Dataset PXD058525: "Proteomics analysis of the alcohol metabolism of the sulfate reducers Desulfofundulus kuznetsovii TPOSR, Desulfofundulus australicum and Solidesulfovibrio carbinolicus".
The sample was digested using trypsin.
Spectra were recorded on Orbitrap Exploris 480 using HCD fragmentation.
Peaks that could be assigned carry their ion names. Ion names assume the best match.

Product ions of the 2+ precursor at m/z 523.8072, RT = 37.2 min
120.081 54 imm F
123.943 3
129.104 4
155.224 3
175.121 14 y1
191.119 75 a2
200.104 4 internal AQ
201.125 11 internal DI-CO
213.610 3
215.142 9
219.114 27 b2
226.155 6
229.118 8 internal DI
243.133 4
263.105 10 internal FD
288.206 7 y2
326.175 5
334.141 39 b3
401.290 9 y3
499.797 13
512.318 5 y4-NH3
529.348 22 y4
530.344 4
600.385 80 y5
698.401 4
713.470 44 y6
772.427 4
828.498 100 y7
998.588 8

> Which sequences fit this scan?
AFDIAQILR
Assignment confidence: high
Could also be: none

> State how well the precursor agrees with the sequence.
Theory gives m/z 523.8033; the error is then +7.5 ppm.

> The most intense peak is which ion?
The peak at m/z 828.498 is assigned to y7, which represents the last 7 residues (DIAQILR), charge 1+.

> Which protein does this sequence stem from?
AI-2E family transporter (C3Y92_06715, A0A4P6HIG7, Solidesulfovibrio carbinolicus), residues 2 to 10.